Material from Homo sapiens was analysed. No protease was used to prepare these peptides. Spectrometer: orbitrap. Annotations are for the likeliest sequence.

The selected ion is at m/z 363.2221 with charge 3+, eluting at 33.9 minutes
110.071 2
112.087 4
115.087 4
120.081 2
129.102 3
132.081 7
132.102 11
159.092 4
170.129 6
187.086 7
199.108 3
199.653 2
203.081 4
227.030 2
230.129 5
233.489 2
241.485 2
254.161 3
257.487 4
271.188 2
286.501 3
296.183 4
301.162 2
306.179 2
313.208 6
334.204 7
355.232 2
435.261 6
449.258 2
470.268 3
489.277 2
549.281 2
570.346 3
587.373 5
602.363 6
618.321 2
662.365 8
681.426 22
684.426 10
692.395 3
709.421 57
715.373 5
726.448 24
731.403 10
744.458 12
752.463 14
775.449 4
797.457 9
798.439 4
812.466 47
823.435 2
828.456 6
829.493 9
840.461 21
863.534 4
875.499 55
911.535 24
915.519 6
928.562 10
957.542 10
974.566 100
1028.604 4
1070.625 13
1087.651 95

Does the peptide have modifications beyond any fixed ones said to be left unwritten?
The answer is no.

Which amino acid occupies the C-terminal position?
L/I, that is, leucine or isoleucine.

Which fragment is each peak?
y(1) +L: 132.102
y(6): 662.365
y(7) +I: 775.449
b(2) +RR: 313.208
b(5) +IGS: 570.346
b(6) +R: 726.448
b(2)-NH3: 296.183
b(6)-NH3: 709.421
b(7)-NH3: 840.461
b(8)-NH3++: 470.268
parent: 1087.651
immonium R-NH3: 112.087

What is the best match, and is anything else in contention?
RRIGSRMVL, firm

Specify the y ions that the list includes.
y1, y6 and y7.

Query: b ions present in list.
b2, b5 and b6.

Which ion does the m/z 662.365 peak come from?
At m/z 662.365 the ion is y(6), which denotes the last 6 residues (GSRMVL), charge 1+.